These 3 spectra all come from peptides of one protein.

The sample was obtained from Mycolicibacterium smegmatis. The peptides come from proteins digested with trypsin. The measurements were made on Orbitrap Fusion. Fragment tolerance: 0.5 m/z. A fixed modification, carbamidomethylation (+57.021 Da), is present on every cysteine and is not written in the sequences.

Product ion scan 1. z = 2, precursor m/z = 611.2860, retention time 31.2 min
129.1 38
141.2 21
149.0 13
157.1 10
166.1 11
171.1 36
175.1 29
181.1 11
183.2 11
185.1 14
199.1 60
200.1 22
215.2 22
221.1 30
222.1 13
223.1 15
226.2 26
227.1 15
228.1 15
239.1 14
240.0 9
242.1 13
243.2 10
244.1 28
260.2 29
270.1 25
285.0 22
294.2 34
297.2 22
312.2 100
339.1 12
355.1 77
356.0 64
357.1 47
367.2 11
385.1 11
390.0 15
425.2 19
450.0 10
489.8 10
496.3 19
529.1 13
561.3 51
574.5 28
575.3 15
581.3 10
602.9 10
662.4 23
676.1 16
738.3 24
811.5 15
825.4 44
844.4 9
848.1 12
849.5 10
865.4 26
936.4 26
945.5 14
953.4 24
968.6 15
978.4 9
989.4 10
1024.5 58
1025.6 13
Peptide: ENIQYFDHR
Estimated probability: 99%
Competing matches: none close
Identified fragments: 175.1: y1 | 312.2: y2 | 865.4: y6 | 978.4: y7 | 489.8: y7 2+ | 244.1: b2 | 157.1: y1-H2O | 294.2: y2-H2O | 226.2: b2-H2O | 339.1: b3-H2O

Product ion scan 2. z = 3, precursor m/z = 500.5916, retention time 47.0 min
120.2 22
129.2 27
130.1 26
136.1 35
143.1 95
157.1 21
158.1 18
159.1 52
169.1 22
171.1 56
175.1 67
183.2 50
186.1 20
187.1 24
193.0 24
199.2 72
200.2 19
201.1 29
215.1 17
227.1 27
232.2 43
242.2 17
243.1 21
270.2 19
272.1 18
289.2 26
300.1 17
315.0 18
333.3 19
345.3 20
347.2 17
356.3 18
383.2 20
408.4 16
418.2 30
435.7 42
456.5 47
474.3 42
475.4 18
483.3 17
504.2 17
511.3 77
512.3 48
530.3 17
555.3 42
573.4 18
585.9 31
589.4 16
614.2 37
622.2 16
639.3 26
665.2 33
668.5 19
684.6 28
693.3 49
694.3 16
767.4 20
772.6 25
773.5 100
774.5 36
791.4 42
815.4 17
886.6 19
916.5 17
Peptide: GLEVGQTFLHENR
Estimated probability: 99%
Competing matches: none close
Identified fragments: 175.1: y1 | 289.2: y2 | 418.2: y3 | 555.3: y4 | 668.5: y5 | 408.4: y6 2+ | 916.5: y7 | 665.2: y11 2+ | 171.1: b2 | 300.1: b3 | 157.1: y1-H2O | 143.1: a2 | 815.4: y6 or b8-NH3 | 120.2: Imm-F

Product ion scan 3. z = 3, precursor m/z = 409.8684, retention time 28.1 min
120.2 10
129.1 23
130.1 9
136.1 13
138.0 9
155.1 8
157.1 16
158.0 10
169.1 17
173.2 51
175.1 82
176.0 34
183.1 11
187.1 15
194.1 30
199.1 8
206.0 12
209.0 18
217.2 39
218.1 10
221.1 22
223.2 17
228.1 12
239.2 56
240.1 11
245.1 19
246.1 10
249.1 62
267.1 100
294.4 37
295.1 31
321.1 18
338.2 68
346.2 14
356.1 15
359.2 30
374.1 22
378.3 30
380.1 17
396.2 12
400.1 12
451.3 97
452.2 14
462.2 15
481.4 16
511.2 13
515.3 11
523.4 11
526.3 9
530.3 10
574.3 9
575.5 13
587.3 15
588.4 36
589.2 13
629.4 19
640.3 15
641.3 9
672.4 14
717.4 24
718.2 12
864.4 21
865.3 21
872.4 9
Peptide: HEPFEHIYR
Estimated probability: 99%
Competing matches: none close
Identified fragments: 175.1: y1 | 338.2: y2 | 451.3: y3 | 588.4: y4 | 295.1: y4 2+ | 717.4: y5 | 359.2: y5 2+ | 864.4: y6 | 481.4: y7 2+ | 267.1: b2 | 511.2: b4 | 640.3: b5 | 157.1: y1-H2O | 249.1: b2-H2O | 346.2: b3-H2O | 872.4: b7-H2O | 239.2: a2 | 120.2: Imm-F | 136.1: Imm-Y | 452.2: y3 13C | 589.2: y4 13C

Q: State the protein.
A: Acyl-CoA dehydrogenase (MSMEI_2025, I7G5M9).

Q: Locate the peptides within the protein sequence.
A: ENIQYFDHR (30-38), GLEVGQTFLHENR (258-270), HEPFEHIYR (375-383).

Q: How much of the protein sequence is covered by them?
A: Residues covered: 31; residues in the protein: 414; coverage: 7%.